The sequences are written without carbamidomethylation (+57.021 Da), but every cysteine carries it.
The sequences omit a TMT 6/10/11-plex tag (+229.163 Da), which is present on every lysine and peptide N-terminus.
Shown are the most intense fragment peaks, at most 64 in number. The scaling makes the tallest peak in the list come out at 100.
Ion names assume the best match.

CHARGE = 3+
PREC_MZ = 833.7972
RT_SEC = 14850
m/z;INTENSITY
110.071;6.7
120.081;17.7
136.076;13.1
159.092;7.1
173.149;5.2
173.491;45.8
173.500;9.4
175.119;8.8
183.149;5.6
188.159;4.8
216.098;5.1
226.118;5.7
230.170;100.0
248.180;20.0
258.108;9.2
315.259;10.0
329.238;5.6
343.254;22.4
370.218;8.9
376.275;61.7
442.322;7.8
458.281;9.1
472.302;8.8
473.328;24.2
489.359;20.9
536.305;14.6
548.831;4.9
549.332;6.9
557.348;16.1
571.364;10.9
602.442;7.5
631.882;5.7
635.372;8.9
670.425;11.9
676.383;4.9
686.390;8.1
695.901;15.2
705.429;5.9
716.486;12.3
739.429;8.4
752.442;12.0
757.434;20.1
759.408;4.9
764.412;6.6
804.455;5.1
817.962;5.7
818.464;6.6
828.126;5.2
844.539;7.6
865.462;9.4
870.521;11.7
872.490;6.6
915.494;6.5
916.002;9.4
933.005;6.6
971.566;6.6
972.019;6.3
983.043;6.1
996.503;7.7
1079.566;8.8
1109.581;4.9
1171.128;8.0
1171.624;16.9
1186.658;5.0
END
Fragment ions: [(376.275, "y1 +K"), (536.305, "y2 +C"), (635.372, "y3 +V"), (764.412, "y4 +E"), (865.462, "y5 +T"), (996.503, "y6 +M"), (1109.581, "y7 +L"), (972.019, "y12++"), (343.254, "b1 +L"), (442.322, "b2 +V"), (557.348, "b3 +D"), (686.390, "b4 +E"), (757.434, "b5 +A"), (695.901, "b8++ +FKE"), (752.442, "b9++ +L"), (817.962, "b10++ +M"), (933.005, "b12++ +TE"), (315.259, "a1"), (828.126, "p-NH3+++"), (120.081, "immonium F"), (230.170, "tag ion"), (818.464, "b10++ M+1")]
Plausible peptides:
#1 LVDEAFKELMTEVCK [99%]
Modified residues: only the fixed ones
Chemical formula: C103[13C]12H190N21[15N]3O32S2
Monoisotopic mass: 2498.3733 Da
Precursor mass error: -1.4 ppm
Explained intensity: 48%
Bond coverage: 12 of 14
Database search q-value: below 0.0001
Neutral mass: 2498.370 Da
Residues whose order the peaks leave open: F6-E8

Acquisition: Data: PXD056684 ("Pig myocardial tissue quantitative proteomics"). Biological source: Sus scrofa domesticus. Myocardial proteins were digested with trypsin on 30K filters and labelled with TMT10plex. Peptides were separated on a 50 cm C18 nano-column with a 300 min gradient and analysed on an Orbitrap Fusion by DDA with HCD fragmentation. Sample conditions: strain: Large White; material: myocardial tissue. Digestion of the proteins employed trypsin. For these measurements the instrument was Orbitrap Fusion and fragmentation was done by HCD.